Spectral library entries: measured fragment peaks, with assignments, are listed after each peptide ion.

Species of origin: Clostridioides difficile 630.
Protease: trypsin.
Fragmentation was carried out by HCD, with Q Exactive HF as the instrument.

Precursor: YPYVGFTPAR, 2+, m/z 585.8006
1007.533 | 16 [y9]
1000.561 | 8
910.480 | 62 [y8]
903.508 | 2
866.469 | 2
790.418 | 9
747.416 | 72 [y7]
677.335 | 6
648.347 | 100 [y6]
604.323 | 2
592.319 | 2
591.329 | 11 [y5]
523.257 | 5 [b4]
504.268 | 9 [y9 2+]
495.260 | 6 [y9-H2O 2+]
480.254 | 5
444.256 | 8 [y4]
424.187 | 12 [b3]
360.192 | 10 [int. PYV]
343.209 | 8 [y3]
326.184 | 12 [y3-NH3]
306.005 | 3
305.968 | 4
263.141 | 3 [int. YV]
261.124 | 60 [b2]
235.144 | 19 [int. YV-CO]
235.108 | 7
233.129 | 63 [a2]
213.160 | 5
185.165 | 8
183.149 | 6
175.119 | 12 [y1]
159.113 | 3
147.113 | 8
143.118 | 3
136.076 | 78 [Imm-Y]
130.087 | 5
129.103 | 22
120.081 | 16 [Imm-F]
110.072 | 6
Est. probability: 99%

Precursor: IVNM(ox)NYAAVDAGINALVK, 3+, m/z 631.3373
1070.617 | 9 [y11]
999.583 | 19 [y10]
915.565 | 19
900.513 | 90 [y9]
893.418 | 31 [b8]
876.391 | 17 [b8-NH3]
822.387 | 33 [b7]
805.356 | 21 [b7-NH3]
785.486 | 63 [y8]
751.348 | 38 [b6]
734.310 | 16 [b6-NH3]
714.452 | 100 [y7]
657.426 | 22 [y6]
588.280 | 36 [b5]
544.345 | 42 [y5]
542.257 | 17
539.191 | 16 [int. NM(ox)NY]
525.236 | 10
398.239 | 8 [int. NALV]
376.176 | 18
362.179 | 40
359.265 | 20 [y3]
356.191 | 29 [int. AGIN]
353.665 | 20
305.978 | 25
299.173 | 26 [int. INA]
286.140 | 23 [int. AVD]
262.085 | 17 [int. NM(ox)]
246.180 | 23 [y2]
215.104 | 35 [int. VD]
185.164 | 9 [a2]
171.113 | 16 [int. AV]
159.077 | 8
147.113 | 32 [y1]
143.118 | 28 [int. AV-CO]
141.102 | 18
136.076 | 67 [Imm-Y]
130.086 | 21 [y1-NH3]
129.103 | 39 [y1-H2O]
120.081 | 9
Est. probability: 99%

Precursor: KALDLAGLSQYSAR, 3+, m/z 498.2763
1065.533 | 15
782.476 | 22 [b8]
767.502 | 33
752.387 | 25
751.401 | 14
711.343 | 82 [y6]
694.321 | 15 [y6-NH3]
669.393 | 65 [b7]
639.315 | 59
638.316 | 31
624.308 | 46 [y5]
607.281 | 30 [y5-NH3]
541.335 | 28 [b5]
538.270 | 28
537.274 | 34
496.251 | 100 [y4]
398.250 | 17
390.199 | 30
384.256 | 35
333.187 | 43 [y3]
305.978 | 16
300.154 | 15 [int. ALD]
285.166 | 20
262.140 | 36
243.135 | 25
215.139 | 88
201.123 | 45
199.180 | 31
197.129 | 31
187.144 | 85
185.164 | 25
175.119 | 27 [y1]
173.128 | 27
147.113 | 25
143.118 | 20
136.076 | 46 [Imm-Y]
130.086 | 15
129.103 | 45
120.081 | 22
101.071 | 21 [Imm-Q]
Est. probability: 99%

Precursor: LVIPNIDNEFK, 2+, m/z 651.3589
1089.561 | 9 [y9]
976.474 | 80 [y8]
959.452 | 9 [y8-NH3]
958.463 | 6 [y8-H2O]
879.419 | 23 [y7]
862.392 | 2 [y7-NH3]
830.373 | 2
765.378 | 19 [y6]
683.299 | 6 [int. PNIDNE]
666.273 | 4
635.268 | 2 [y5-NH3]
554.258 | 4 [int. PNIDN]
545.786 | 2
537.268 | 33 [y4]
520.235 | 2 [y4-NH3]
506.186 | 4 [int. DNEF]
488.741 | 25 [y8 2+]
480.230 | 7 [y8-NH3 2+]
440.214 | 5 [y7 2+]
405.212 | 2 [y3-H2O]
391.160 | 2 [int. NEF]
359.120 | 5 [int. DNE]
359.028 | 2
325.188 | 9 [int. IPN]
306.005 | 2
305.967 | 3
294.181 | 18 [y2]
235.107 | 2
213.160 | 100 [b2]
213.136 | 2
212.103 | 26 [int. PN]
185.165 | 83 [a2]
184.108 | 2 [int. PN-CO]
147.113 | 8 [y1]
141.102 | 2
136.076 | 16
130.086 | 4 [y1-NH3]
129.103 | 16 [y1-H2O]
120.081 | 10 [Imm-F]
108.493 | 4
Est. probability: 99%

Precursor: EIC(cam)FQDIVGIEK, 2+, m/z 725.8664
1208.595 | 36 [y10]
1048.579 | 67 [y9]
902.506 | 24
901.518 | 84
884.475 | 28 [y8-NH3]
788.451 | 67
773.444 | 52 [y7]
658.412 | 24 [y6]
558.397 | 18
551.192 | 21 [int. C(cam)FQD]
545.330 | 40 [y5]
446.262 | 76 [y4]
445.314 | 20
403.161 | 73 [b3]
385.206 | 13 [int. DIVG]
385.155 | 63 [b3-H2O]
375.165 | 19 [a3]
369.178 | 20
308.106 | 17 [int. C(cam)F]
305.982 | 10
283.144 | 22
280.112 | 45 [int. C(cam)F-CO]
276.156 | 22 [y2]
260.196 | 9
258.144 | 30 [y2-H2O]
243.133 | 13 [b2]
240.099 | 24
233.165 | 9
229.118 | 9 [int. DI]
225.123 | 20 [b2-H2O]
215.140 | 94 [a2]
197.129 | 31
186.124 | 16
147.113 | 33 [y1]
136.076 | 93
133.043 | 100 [Imm-C(cam)]
130.086 | 18 [y1-NH3]
129.103 | 51 [y1-H2O]
129.066 | 17
120.081 | 65 [Imm-F]
Est. probability: 99%

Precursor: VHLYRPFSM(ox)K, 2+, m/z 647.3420
1057.550 | 49 [y8]
1039.541 | 4 [y8-H2O]
993.552 | 73 [y8-CH4SO]
976.529 | 7
975.538 | 5
944.466 | 27 [y7]
929.457 | 8
913.509 | 3 [b7]
885.512 | 4 [a7]
880.468 | 30 [y7-CH4SO]
865.461 | 9
863.441 | 4
816.366 | 5
781.403 | 5 [y6]
752.374 | 3
717.402 | 4 [y6-CH4SO]
669.386 | 6 [b5]
625.305 | 6 [y5]
615.344 | 33 [p-CH4SO 2+]
597.810 | 28 [y9 2+]
565.809 | 33 [y9-CH4SO 2+]
561.305 | 6 [y5-CH4SO]
557.300 | 5
556.805 | 4
533.762 | 4
433.255 | 4 [int. LYR]
350.219 | 27 [b3]
317.182 | 4 [y3-CH4SO]
251.150 | 12 [int. HL]
237.135 | 100 [b2]
223.155 | 9 [int. HL-CO]
220.108 | 38
209.140 | 22 [a2]
166.061 | 47
164.118 | 8
147.113 | 8 [y1]
136.076 | 7 [Imm-Y]
130.087 | 6 [y1-NH3]
129.103 | 11 [y1-H2O]
110.072 | 36 [Imm-H]
Est. probability: 99%